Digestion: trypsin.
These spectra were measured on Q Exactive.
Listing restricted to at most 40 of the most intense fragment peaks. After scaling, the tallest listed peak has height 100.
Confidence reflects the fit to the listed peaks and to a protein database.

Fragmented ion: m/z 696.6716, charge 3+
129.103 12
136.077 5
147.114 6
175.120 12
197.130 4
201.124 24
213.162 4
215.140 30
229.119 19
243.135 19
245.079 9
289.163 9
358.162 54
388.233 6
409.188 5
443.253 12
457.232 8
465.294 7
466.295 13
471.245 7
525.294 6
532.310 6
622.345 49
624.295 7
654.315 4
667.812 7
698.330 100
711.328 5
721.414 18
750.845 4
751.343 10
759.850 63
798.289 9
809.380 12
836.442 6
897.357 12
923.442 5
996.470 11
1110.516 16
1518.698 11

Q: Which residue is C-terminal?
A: Arginine (R)

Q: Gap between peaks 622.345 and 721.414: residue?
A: Observed difference: 99.069. Matching residue: valine (V). Residue mass: 99.068.

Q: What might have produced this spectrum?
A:
  LEDIVPSSHNC(cam)DVPHVNR, near certain, 99%

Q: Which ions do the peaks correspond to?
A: 759.850: y13 2+, 358.162: b3, 622.345: y5, 215.140: a2, 201.124: internal-DI-CO, 243.135: b2, 229.119: internal-DI, 721.414: y6, 1110.516: y9, 175.120: y1, 443.253: a4, 809.380: y14 2+, 996.470: y8, 1518.698: y13, 751.343: y13-NH3 2+, 289.163: y2, 245.079: internal-ED, 457.232: internal-EDIV, 471.245: b4, 624.295: y10 2+, 667.812: y11 2+, 525.294: y4, 388.233: y3, 836.442: y7, 923.442: y16 2+, 711.328: y12 2+, 409.188: internal-PSSH, 197.130: internal-VP, 213.162: internal-IV, 750.845: y13-H2O 2+

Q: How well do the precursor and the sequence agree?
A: Using the theoretical m/z of 696.6691, one obtains an error of +3.6 ppm.

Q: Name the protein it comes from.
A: Eukaryotic translation initiation factor 5A-1 (ELF5A-1, Q9XI91), residues 70 to 87; it is shared, with other genes numbering 4.

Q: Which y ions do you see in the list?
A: y1, y2, y3, y4, y5, y6, y7, y8, y9, y10, y11, y12, y13, y14 and y16.